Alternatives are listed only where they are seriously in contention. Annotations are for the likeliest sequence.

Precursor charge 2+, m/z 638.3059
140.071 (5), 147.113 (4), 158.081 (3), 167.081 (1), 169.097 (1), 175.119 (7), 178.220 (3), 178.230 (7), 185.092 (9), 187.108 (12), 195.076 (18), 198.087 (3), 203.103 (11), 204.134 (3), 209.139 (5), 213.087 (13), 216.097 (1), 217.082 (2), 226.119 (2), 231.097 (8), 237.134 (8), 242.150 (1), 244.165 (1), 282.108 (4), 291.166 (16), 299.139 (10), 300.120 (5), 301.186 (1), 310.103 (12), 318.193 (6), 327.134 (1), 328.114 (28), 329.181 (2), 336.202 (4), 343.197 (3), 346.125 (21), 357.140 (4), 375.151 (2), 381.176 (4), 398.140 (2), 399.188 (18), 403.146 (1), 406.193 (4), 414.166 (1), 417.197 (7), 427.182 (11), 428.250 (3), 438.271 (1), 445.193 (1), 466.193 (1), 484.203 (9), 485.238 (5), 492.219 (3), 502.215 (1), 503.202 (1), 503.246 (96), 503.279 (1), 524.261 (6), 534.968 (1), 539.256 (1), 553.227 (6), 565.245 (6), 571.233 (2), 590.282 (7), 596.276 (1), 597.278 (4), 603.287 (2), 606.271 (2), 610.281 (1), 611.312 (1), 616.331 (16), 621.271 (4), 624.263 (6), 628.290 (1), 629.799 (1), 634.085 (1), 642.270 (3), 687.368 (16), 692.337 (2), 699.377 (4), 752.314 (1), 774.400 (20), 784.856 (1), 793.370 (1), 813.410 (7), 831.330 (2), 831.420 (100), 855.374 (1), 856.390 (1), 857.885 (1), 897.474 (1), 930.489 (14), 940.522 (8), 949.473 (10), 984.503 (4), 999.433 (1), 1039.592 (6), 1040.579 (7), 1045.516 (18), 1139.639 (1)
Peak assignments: 147.113 y1 | 204.134 y2 | 291.166 y3 | 406.193 y4 | 503.246 y5 | 616.331 y6 | 687.368 y7 | 774.400 y8 | 831.420 y9 | 930.489 y10 | 1045.516 y11 | 231.097 b2 | 346.125 b3 | 445.193 b4 | 502.215 b5 | 187.108 y2-NH3 | 485.238 y5-H2O | 813.410 y9-H2O | 213.087 b2-H2O | 328.114 b3-H2O | 427.182 b4-H2O | 484.203 b5-H2O | 571.233 b6-H2O | 642.270 b7-H2O | 203.103 a2 | 417.197 a4 | 629.799 p-NH3 2+ | 198.087 internal GSA-H2O | 216.097 internal GSA | 217.082 internal TD | 282.108 internal PDS-H2O | 300.120 internal PDS | 329.181 internal GSAL | 357.140 internal PDSG
Interpretation: ETDVGSALPDSGK, 0.99
Mods: none
Calculated monoisotopic mass: 1274.5990 Da
Precursor mass error: -1.4 ppm
Share of listed intensity explained: 65%
From protein: Histone-lysine N-methyltransferase SETD2 (Setd2, E9Q5F9)
Protein's organism: Mus musculus
Order taken from the database: E1-T2

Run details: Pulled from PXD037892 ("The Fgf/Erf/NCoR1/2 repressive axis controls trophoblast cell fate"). organism=Mus musculus. Sample conditions: strain: TSGFP trophoblast stem cell line; material: trophoblast stem cells; genotype: Tbl1x-3xFlag overexpression; treatment: PD0325901; dose: 3 µM; extract: anti-FLAG co-immunoprecipitation of nuclear extract, on-bead digest; method: Orbitrap Fusion Lumos. Enzymatic digestion was performed using trypsin. Peptide fragmentation: HCD.